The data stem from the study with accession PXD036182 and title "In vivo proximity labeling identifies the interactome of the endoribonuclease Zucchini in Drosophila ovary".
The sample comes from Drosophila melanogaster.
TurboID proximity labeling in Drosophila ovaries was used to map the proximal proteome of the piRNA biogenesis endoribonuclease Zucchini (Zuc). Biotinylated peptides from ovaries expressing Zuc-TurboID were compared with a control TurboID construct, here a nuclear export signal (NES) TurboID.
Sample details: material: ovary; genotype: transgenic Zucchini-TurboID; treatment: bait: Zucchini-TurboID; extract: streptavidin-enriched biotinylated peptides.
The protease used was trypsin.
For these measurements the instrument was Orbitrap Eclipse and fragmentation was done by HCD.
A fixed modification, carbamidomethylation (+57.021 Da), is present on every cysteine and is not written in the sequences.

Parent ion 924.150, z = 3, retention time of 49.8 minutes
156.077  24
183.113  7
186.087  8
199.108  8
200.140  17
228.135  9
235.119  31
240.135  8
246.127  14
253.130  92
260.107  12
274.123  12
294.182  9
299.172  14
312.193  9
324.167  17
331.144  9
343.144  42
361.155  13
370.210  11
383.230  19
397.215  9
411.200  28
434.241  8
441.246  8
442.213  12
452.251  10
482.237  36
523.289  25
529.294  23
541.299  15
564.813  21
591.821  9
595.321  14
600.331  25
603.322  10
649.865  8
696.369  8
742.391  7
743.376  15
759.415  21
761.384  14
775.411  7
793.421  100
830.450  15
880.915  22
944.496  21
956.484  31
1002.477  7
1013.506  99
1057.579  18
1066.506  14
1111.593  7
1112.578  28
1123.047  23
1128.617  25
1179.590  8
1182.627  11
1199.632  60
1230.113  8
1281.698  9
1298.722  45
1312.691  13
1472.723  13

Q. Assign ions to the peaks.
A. y1 156.077, y2 253.130, y3 324.167, y4 411.200, y5 482.237, y6 595.321, y7 696.369, y8 793.421, y8 2+ 397.215, y9 956.484, y10 1013.506, y11 1112.578, y13 1312.691, y14 1472.723, b2 200.140, b5 603.322, b7 759.415, b8 830.450, b9 944.496, b10 1057.579, b10 2+ 529.294, b11 1128.617, b11 2+ 564.813, b12 2+ 600.331, b13 1298.722, b13 2+ 649.865, y2-H2O 235.119, y8-H2O 775.411, b2-NH3 183.113, b7-NH3 742.391, b11-NH3 1111.593, b12-NH3 1182.627, b12-NH3 2+ 591.821, b13-NH3 1281.698, internal QG 186.087, internal PT 199.108, internal NL 228.135, internal CL-CO 246.127, internal VC 260.107, internal CL 274.123, internal PTI-H2O 294.182, internal ANL 299.172, internal PTI 312.193, internal AVC 331.144, internal CLS-H2O 343.144, internal CLS 361.155, internal ANLA 370.210, internal PTIA 383.230, internal PTIASA 541.299

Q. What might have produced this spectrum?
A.
#1 AKFQQGVANLAAVCLSVGYPTIASAPH (0.99)

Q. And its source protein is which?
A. Large ribosomal subunit protein uL10 (RpLP0, P19889), residues 213 to 239.